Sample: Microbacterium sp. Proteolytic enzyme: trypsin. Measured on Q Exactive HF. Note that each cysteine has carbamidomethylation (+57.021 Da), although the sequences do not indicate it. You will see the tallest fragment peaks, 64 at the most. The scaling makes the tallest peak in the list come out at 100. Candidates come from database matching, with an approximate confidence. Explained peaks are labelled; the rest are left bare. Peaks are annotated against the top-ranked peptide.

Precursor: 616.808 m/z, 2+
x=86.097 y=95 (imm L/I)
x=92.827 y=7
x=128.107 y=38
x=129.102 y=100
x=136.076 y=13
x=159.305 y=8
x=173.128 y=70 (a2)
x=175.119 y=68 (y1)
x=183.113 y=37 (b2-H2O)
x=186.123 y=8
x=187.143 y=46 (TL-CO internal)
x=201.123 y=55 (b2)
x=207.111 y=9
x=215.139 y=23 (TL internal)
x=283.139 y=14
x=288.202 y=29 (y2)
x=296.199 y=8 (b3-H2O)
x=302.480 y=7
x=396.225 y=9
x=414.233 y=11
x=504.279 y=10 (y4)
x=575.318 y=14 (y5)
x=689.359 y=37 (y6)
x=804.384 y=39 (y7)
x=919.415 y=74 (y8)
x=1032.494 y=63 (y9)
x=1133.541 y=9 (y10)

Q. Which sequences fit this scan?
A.
1) VTLDDNASEIR 99%

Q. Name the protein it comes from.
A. Succinate--CoA ligase [ADP-forming] subunit beta (sucC, A0AAD3X1V0, Microbacterium maritypicum), residues 208 to 218.

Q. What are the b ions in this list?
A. b2.

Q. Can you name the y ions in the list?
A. y1, y2, y4, y5, y6, y7, y8, y9 and y10.

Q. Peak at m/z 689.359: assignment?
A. Peak m/z 689.359 -> y6: the last 6 residues (NASEIR), charge 1+.